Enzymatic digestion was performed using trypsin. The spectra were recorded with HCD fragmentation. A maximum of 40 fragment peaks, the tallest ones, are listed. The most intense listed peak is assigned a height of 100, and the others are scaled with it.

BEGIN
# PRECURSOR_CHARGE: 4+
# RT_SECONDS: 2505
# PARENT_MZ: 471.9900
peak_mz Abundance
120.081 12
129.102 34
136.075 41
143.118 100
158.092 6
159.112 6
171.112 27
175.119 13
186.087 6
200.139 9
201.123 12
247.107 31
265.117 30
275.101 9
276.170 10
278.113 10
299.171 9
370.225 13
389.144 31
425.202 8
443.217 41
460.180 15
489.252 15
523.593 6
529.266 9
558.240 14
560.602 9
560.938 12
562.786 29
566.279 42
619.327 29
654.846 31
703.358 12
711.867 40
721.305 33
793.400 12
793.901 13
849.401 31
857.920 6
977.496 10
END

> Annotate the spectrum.
175.119 -> y1 +R; 443.217 -> y3 +HM; 558.240 -> y4 +D; 721.305 -> y5 +Y; 849.401 -> y6 +K; 425.202 -> y6²⁺; 977.496 -> y7 +K; 489.252 -> y7²⁺; 562.786 -> y8²⁺ +F; 619.327 -> y9²⁺ +L; 654.846 -> y10²⁺ +A; 711.867 -> y11²⁺ +N; 793.400 -> y12²⁺ +Y; 529.266 -> y12³⁺; 857.920 -> y13²⁺ +E; 171.112 -> b2 +AV; 158.092 -> y1-NH3; 703.358 -> y11-NH3²⁺; 143.118 -> a2; 186.087 -> int. NA; 276.170 -> int. FK; 278.113 -> int. YN; 299.171 -> int. NAL; 120.081 -> Imm-F; 136.075 -> Imm-Y; 793.901 -> y12²⁺ iso1

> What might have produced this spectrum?
AVEYNALFKKYDHMR
How sure: 99%

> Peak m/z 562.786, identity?
Identity of m/z 562.786: y8²⁺ - the last 8 residues (FKKYDHMR), charge 2+.

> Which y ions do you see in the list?
y1, y3, y4, y5, y6, y7, y8, y9, y10, y11, y12 and y13.

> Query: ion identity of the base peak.
The m/z 143.118 peak is a2, meaning the first 2 residues (AV), charge 1+, minus CO.

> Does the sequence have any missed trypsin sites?
Uncut after K9 and K10; total 2.